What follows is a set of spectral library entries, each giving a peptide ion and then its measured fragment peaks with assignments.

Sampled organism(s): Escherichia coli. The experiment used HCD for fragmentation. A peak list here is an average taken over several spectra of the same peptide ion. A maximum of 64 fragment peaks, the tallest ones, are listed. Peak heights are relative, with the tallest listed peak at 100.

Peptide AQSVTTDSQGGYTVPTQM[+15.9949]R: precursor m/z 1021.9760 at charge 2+
175.119 <4> [y1]
183.077 <4> [b2-NH3]
200.103 <13> [b2]
269.125 <14> [b3-H2O]
287.135 <9> [b3]
303.437 <16>
322.154 <4> [y2]
340.198 <3>
368.193 <11> [b4-H2O]
584.315 <32> [y5-CH4SO]
648.313 <100> [y5]
747.381 <9> [y6]
848.429 <10> [y7]
1004.492 <5>
1011.483 <4> [y8]
1061.536 <7> [y10-CH4SO]
1068.511 <5> [y9]
1125.534 <14> [y10]
1253.587 <5> [y11]
1340.624 <7> [y12]
1455.645 <7> [y13]
1492.691 <4> [b15]
1556.694 <5> [y14]
1593.740 <3> [b16]
1657.737 <5> [y15]
Reliability: 0.99

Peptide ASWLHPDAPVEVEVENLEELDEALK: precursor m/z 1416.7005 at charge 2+
212.104 <7>
229.155 <15>
235.120 <9> [internal-HP]
251.152 <7> [internal-LH]
260.198 <8> [y2]
302.589 <8>
318.182 <8>
327.146 <26> [b3-H2O]
331.234 <16> [y3]
345.156 <27> [b3]
419.187 <7>
430.246 <8> [a4]
440.249 <9>
458.241 <22> [b4]
460.280 <27> [y4]
471.294 <13>
550.280 <15>
567.306 <73> [a5]
575.305 <17> [y5]
577.294 <11> [b5-H2O]
595.301 <100> [b5]
638.352 <13>
688.388 <14> [y6]
807.378 <28> [b7]
817.432 <17> [y7]
850.426 <9> [a8]
852.481 <16>
878.420 <42> [b8]
946.471 <14> [y8]
963.956 <8>
1045.563 <7>
1073.527 <8>
1074.543 <9> [b10]
1119.558 <13> [y20^2+]
1173.592 <14> [y10]
1179.087 <16> [y21-H2O^2+]
1188.085 <21> [y21^2+]
1199.586 <9>
1203.573 <10> [b11]
1287.647 <7>
1302.651 <31> [b12]
1399.676 <11>
1401.717 <13> [y12]
1408.191 <20> [parent-NH3^2+]
1431.692 <16> [b13]
1525.839 <10>
1526.849 <10>
1530.759 <29> [b14]
1629.816 <10> [y14]
1659.796 <13> [b15]
1759.842 <7>
1769.879 <10>
1770.885 <15>
1773.852 <10> [b16]
1874.933 <14>
1886.930 <10> [b17]
1954.988 <33> [y17]
2015.966 <12> [b18]
2026.035 <25> [y18]
2142.027 <11>
2146.021 <9>
2238.106 <86> [y20]
2374.125 <14>
2503.163 <7>
Reliability: 0.99